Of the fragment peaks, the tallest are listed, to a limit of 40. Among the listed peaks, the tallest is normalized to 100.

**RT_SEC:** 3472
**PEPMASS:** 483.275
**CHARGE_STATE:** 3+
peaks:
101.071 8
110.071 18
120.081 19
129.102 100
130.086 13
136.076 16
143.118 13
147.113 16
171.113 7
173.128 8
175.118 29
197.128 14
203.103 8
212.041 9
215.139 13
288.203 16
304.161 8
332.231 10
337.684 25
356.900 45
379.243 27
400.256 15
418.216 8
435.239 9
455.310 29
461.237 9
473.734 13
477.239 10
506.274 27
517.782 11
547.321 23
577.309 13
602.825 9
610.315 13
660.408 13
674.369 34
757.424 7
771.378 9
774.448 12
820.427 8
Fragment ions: 147.113 y1, 332.231 y3, 435.239 y4, 506.274 y5, 577.309 y6, 674.369 y7, 337.684 y7²⁺, 400.256 b4, 547.321 b5, 660.408 b6, 774.448 b7, 129.102 y1-H2O, 130.086 y1-NH3, 418.216 y4-NH3, 771.378 y8-NH3, 757.424 b7-NH3, 120.081 imm. F
Shortlist:
* KATVFLNPAACKGK [0.99]
Modifications: none
Calculated monoisotopic mass: 1446.8017 Da
Share of listed intensity explained: 51%
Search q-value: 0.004
Observed mass: 1446.803 Da
Residues whose order the peaks leave open: K1-V4, K12-G13

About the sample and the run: Species listed for the study: Homo sapiens and Mus musculus. The protease here was trypsin. The instrument was Q Exactive.